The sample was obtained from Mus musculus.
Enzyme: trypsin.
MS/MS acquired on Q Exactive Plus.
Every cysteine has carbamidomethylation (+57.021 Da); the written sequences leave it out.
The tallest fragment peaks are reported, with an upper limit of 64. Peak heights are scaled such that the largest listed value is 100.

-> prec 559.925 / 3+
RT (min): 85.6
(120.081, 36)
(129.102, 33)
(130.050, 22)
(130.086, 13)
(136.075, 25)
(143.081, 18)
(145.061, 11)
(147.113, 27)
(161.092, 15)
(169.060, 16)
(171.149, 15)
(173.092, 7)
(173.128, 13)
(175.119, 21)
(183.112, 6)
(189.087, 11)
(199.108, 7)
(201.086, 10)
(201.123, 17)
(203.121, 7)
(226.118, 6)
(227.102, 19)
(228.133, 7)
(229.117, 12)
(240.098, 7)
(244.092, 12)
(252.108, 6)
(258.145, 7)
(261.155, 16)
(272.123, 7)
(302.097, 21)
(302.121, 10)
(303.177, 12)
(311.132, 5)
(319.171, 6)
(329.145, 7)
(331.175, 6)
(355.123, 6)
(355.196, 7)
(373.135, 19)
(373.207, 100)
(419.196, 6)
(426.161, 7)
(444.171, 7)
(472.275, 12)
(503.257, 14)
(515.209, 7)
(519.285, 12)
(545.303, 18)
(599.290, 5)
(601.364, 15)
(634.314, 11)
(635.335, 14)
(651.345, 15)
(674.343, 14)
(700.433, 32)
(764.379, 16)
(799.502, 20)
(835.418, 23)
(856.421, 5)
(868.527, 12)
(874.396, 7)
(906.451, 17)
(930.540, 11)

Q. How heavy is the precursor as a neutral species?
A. By the relation M = (m/z − 1.00728) × 3, M is 1676.753 Da.

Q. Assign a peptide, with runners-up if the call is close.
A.
- [+42.0106]-SGDAAAEQAAEYVPEK [99%]

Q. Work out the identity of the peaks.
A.
y3	373.207
y1-H2O	129.102
y1	147.113
imm. Y	136.075
y7	835.418
b1	130.050
b3	302.097
b4	373.135
y8	906.451
y6	764.379
b2-H2O	169.060
y5	635.335
y1-NH3	130.086
y4	472.275
int. GDA	244.092
int. AEQ	329.145
b5	444.171
int. AAE	272.123
y2-H2O	258.145
b6	515.209
b5-H2O	426.161
y3-H2O	355.196
b4-H2O	355.123
int. AEQ-H2O	311.132

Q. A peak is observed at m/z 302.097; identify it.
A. The ion b3 gives the peak at m/z 302.097; it corresponds to the first 3 residues (SGD), charge 1+.